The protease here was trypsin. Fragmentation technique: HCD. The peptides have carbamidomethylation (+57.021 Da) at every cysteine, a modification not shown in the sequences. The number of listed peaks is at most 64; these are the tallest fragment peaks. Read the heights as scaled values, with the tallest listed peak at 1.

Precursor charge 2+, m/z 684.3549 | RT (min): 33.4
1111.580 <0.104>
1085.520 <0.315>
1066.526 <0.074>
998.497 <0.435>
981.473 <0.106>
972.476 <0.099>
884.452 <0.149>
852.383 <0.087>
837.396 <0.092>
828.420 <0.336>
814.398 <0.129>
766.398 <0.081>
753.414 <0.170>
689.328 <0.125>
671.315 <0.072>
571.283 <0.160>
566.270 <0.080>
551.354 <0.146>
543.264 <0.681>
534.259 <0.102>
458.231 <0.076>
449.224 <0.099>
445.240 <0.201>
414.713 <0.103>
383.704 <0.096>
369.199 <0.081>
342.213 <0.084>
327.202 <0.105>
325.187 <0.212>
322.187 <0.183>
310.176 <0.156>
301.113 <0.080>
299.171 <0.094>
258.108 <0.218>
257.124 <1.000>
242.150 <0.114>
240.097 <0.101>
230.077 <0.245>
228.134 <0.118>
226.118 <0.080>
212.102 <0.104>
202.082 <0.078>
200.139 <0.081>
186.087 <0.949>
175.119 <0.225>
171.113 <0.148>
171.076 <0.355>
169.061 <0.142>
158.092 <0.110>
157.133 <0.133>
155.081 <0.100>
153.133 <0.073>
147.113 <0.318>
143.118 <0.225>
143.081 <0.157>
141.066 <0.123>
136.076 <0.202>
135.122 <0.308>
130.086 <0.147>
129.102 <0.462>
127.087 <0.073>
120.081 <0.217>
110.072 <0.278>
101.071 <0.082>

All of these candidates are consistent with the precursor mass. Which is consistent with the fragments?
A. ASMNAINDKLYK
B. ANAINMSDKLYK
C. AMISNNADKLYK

B
For the b and y ions, the match counts are 3 for A, 9 for B and 3 for C.

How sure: confident
Peaks accounted for: y1-H2O 129.102, y1-NH3 130.086, immonium Y 136.076, y1 147.113, a2 158.092, b2-NH3 169.061, b2 186.087, b3-NH3 240.097, b3 257.124, internal NAI 299.171, y2 310.176, y4 551.354, y6 753.414, y7 884.452, y8-NH3 981.473, y8 998.497, y9 1111.580